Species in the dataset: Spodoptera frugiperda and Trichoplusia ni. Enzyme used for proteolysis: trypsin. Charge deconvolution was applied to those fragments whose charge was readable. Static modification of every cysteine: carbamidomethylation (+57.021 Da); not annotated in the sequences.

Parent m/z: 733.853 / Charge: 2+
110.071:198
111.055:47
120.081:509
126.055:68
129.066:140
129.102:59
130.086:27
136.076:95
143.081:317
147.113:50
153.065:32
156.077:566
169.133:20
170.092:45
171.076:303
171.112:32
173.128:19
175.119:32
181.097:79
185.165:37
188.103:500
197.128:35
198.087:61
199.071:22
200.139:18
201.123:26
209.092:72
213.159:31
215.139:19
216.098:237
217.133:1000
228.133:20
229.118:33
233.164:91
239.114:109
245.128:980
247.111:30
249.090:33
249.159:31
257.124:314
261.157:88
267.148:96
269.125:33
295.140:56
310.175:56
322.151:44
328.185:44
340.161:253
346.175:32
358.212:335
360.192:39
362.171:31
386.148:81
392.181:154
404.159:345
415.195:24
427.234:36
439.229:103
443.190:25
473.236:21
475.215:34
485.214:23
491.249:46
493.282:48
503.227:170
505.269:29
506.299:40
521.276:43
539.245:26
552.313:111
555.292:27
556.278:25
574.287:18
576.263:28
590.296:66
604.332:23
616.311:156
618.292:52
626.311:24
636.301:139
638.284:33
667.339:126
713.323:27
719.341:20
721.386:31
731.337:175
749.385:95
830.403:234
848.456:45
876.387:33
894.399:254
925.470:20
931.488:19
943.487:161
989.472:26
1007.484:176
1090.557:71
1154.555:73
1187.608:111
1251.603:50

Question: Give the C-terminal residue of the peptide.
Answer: Histidine, i.e. H.

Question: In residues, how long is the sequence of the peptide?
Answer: It has 12 residues.

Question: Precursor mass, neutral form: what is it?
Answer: The expression (m/z − 1.00728) × 2 evaluates to 1465.691 Da.

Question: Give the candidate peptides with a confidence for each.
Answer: NTPFLYDLVM[Oxidation]TH
Posterior probability: 99%

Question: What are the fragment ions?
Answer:
156.08,y1+
257.12,y2+
404.16,y3+
503.23,y4+
616.31,y5+
731.34,y6+
894.40,y7+
1007.48,y8+
1154.56,y9+
1251.60,y10+
626.31,y10++
216.10,b2+
239.11,y2-H2O+
340.16,y3-CH4SO+
386.15,y3-H2O+
439.23,y4-CH4SO+
485.21,y4-H2O+
552.31,y5-CH4SO+
667.34,y6-CH4SO+
713.32,y6-H2O+
830.40,y7-CH4SO+
876.39,y7-H2O+
943.49,y8-CH4SO+
989.47,y8-H2O+
1090.56,y9-CH4SO+
1187.61,y10-CH4SO+
198.09,b2-H2O+
199.07,b2-NH3+
295.14,b3-H2O+
443.19,b4-NH3+
555.29,b5-H2O+
556.28,b5-NH3+
719.34,b6-NH3+
188.10,a2+
328.19,internal-DLV
346.18,internal-TPF
358.21,internal-PFL
360.19,internal-LVM[Oxidation]
392.18,internal-LYD
491.25,internal-YDLV
521.28,internal-PFLY
636.30,internal-PFLYD
749.39,internal-PFLYDL
110.07,imm(H)
120.08,imm(F)
136.08,imm(Y)

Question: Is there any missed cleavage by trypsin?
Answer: It has none.

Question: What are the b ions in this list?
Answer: b2.